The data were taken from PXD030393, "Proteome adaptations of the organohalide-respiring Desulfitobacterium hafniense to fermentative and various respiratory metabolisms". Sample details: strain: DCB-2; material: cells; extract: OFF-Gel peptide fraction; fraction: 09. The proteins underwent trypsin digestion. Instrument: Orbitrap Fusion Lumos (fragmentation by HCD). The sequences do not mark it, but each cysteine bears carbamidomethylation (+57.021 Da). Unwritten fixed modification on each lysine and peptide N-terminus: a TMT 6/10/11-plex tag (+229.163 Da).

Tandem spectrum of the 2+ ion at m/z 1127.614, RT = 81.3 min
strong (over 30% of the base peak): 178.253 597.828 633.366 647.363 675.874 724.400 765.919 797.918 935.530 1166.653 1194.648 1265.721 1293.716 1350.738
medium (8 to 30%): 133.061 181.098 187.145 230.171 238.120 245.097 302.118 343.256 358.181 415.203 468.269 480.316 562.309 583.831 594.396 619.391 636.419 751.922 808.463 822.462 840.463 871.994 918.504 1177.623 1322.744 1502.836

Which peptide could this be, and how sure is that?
{"IHRPSDTSAVGPM(ox)LVTTLN": "98%"}

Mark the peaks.
133.061 y1+; 230.171 tag ion; 245.097 internal PM(ox); 302.118 internal GPM(ox); 343.256 b1+; 358.181 internal PM(ox)L; 415.203 internal GPM(ox)L; 480.316 b2+; 597.828 b9++; 619.391 b3-NH3+; 636.419 b3+; 647.363 b10++; 675.874 b11++; 724.400 b12++; 797.918 b13++; 918.504 b6-NH3+; 935.530 b6+; 1166.653 a9+; 1177.623 b9-NH3+; 1194.648 b9+; 1265.721 a10+; 1293.716 b10+; 1322.744 a11+; 1350.738 b11+

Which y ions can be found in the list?
y1.

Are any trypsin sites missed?
None.